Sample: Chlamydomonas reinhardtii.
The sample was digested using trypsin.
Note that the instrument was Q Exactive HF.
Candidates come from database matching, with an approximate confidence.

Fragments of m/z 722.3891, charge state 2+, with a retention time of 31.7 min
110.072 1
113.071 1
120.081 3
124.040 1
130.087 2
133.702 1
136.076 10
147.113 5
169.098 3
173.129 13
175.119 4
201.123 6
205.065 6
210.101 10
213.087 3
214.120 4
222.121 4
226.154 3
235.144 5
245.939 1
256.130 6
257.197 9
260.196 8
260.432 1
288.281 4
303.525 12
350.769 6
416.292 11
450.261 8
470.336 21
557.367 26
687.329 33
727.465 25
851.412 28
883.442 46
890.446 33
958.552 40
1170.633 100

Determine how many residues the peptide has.
It contains 15 residues.

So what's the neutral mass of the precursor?
1442.764 Da, where the mass equals 2 times (m/z − 1.00728).

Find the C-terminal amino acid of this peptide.
Lysine, written K.

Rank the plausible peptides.
VSSPDGSSGISPLLK
Confidence: high

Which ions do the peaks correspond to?
- 130.09: y1-NH3+
- 147.11: y1+
- 169.10: b2-H2O+
- 173.13: int IS-CO
- 201.12: int IS
- 213.09: int PD
- 256.13: b3-H2O+
- 260.20: y2+
- 470.34: y4+
- 557.37: y5+
- 727.47: y7+
- 958.55: y10+
- 1170.63: y12+